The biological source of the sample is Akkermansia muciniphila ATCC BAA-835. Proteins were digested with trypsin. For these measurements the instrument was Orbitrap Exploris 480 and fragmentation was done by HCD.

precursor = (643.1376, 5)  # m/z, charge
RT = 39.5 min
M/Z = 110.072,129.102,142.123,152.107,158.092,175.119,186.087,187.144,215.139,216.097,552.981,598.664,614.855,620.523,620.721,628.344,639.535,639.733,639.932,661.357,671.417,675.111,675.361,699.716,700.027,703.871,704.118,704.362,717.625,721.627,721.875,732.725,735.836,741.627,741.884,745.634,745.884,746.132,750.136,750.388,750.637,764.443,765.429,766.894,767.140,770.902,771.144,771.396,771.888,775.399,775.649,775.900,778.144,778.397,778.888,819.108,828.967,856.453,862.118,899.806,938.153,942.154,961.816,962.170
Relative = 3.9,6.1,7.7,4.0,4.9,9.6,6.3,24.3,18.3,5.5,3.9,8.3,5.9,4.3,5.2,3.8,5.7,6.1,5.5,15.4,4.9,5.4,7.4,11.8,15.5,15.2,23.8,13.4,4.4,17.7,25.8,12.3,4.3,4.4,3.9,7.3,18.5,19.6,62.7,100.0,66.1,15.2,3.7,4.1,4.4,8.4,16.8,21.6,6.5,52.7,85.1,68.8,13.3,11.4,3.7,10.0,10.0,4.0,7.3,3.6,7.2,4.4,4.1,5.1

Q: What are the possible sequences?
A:
1) LTNADLEKMVDTSHEWIIERTGIVERR, probability 99%

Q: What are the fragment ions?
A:
175.119 y1
614.855 y10 2+
764.443 y12 2+
828.967 y13 2+
552.981 y13 3+
598.664 y14 3+
661.357 y16 3+
732.725 y18 3+
819.108 y20 3+
862.118 y21 3+
899.806 y22 3+
938.153 y23 3+
961.816 y24 3+
620.523 y26 5+
215.139 b2
158.092 y1-NH3
187.144 a2
639.535 precursor-H2O 5+
639.733 precursor-NH3 5+
110.072 Imm-H
620.721 y26 5+ iso1
639.932 precursor-NH3 5+ iso1